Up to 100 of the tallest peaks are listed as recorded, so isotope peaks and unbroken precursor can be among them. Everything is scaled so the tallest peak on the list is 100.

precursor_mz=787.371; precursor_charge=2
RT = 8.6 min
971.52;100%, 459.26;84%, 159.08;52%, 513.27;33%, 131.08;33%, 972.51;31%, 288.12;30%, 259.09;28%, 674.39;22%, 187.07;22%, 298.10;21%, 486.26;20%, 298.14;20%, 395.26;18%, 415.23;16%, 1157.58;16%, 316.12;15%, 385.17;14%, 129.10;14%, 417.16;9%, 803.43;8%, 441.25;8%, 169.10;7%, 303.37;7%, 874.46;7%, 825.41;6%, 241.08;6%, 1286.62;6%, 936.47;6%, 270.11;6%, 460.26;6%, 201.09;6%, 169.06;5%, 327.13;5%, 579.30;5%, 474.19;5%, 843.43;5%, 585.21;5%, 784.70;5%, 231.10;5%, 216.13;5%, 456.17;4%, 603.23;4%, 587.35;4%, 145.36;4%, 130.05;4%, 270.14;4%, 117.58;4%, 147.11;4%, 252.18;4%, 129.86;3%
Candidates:
* SAEEGEPAESKPSQK: secure
Formula: C64H104N18O28
Calculated mass: 1572.7267 Da
Explained intensity: 84%
Backbone bonds with an ion: 11 of 14
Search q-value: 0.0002
Source protein: FACT complex subunit SSRP1 (TNKS1BP1, A0ABI7YJM3)
Residues: 1690-1704
Precursor neutral mass: 1572.727 Da
Order not shown by the fragments: S1-A2, P12-Q14
Explained peaks: y1 147.11, y4 459.26, y5 587.35, y6 674.39, y7 803.43, y8 874.46, y9 971.52, y9(2+) 486.26, y11 1157.58, y11(2+) 579.30, y12 1286.62, b2 159.08, b3 288.12, b4 417.16, b5 474.19, b6 603.23, y1-H2O 129.10, y4-H2O 441.25, b3-H2O 270.11, b5-H2O 456.17, b6-H2O 585.21, a2 131.08, EG-H2O internal 169.06, PA internal 169.10, EG internal 187.07, AE internal 201.09, SK internal 216.13, EE-CO internal 231.10, EE-H2O internal 241.08, EE internal 259.09, EEG-H2O internal 298.10, EPA internal 298.14, EEG internal 316.12, PAES internal 385.17, PAESK internal 513.27, y4 13C 460.26

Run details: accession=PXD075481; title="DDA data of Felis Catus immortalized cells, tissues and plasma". Sample origin: Felis catus. Experimental condition: material: brain tissue; health: healthy. Proteins were subjected to digestion with trypsin. Peptides were fragmented with HCD and the spectra were recorded on Q Exactive HF.